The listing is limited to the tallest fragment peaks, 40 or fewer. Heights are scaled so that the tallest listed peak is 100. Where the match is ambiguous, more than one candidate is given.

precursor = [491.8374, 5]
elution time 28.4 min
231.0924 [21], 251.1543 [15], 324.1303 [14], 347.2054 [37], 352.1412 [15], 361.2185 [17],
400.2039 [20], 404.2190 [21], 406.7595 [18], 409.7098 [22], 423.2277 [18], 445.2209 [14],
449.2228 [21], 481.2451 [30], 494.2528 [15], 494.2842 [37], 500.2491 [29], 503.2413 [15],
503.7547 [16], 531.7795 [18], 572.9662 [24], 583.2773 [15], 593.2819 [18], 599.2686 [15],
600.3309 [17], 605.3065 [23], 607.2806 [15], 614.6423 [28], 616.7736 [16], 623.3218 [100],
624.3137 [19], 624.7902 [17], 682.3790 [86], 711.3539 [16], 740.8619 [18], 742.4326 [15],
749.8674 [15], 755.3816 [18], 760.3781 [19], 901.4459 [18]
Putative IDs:
1) (cam)-HKGSFETIHIQDSTGHEFATR 0.20
2) H(cam)KGSFETIHIQDSTGHEFATR 0.05
3) HK(cam)GSFETIHIQDSTGHEFATR 0.05
What each peak is (first sequence): 347.2054 (y3); 494.2842 (y4); 623.3218 (y5); 760.3781 (y6); 503.2413 (y9(2+)); 624.7902 (y11(2+)); 749.8674 (y13(2+)); 500.2491 (y13(3+)); 614.6423 (y16(3+)); 605.3065 (y5-18); 400.2039 (y7-18(2+)); 740.8619 (y13-18(2+)); 449.2228 (b4-18); 481.2451 (int(ETIH))

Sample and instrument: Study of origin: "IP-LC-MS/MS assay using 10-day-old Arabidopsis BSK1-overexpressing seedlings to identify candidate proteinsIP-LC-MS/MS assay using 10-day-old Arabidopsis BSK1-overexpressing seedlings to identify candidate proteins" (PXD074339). Origin (species): Arabidopsis thaliana. Sample conditions: material: seedlings; time: 10 days; extract: anti-GFP immunoprecipitation. Digestion: trypsin. Note that the data were acquired on timsTOF Pro with CID fragmentation.